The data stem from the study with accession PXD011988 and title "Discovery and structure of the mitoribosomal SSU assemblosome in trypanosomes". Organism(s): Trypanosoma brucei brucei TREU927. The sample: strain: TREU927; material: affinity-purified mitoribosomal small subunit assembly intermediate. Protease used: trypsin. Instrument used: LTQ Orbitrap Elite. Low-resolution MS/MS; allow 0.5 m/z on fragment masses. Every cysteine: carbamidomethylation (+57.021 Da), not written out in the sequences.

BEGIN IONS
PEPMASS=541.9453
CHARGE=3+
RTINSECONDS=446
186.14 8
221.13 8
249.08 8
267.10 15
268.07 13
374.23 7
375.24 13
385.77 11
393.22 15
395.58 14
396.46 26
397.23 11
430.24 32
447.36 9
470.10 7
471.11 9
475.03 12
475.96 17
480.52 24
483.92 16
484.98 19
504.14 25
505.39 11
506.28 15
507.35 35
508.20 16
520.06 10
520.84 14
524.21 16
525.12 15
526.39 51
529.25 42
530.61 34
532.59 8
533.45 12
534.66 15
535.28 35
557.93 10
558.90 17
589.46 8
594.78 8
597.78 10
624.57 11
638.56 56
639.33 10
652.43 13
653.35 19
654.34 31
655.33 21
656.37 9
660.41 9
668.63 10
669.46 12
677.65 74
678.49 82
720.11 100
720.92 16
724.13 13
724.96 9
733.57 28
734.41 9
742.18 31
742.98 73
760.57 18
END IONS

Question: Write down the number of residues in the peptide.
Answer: 15 residues in total.

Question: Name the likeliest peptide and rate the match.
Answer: NAYSHPLAPKDPASR - confident

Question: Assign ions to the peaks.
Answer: b2+ 186.14 | y7++ 385.77 | y4+ 430.24 | y10++ 526.39 | y11++ 594.78 | b11++ 597.78 | y12++ 638.56 | y13++ 720.11

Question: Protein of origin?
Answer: tRNA/rRNA methyltransferase SpoU type domain-containing protein (Tb09.211.3800, Q38DC9), residues 67 to 81.

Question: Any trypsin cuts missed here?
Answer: 1 found, after K10.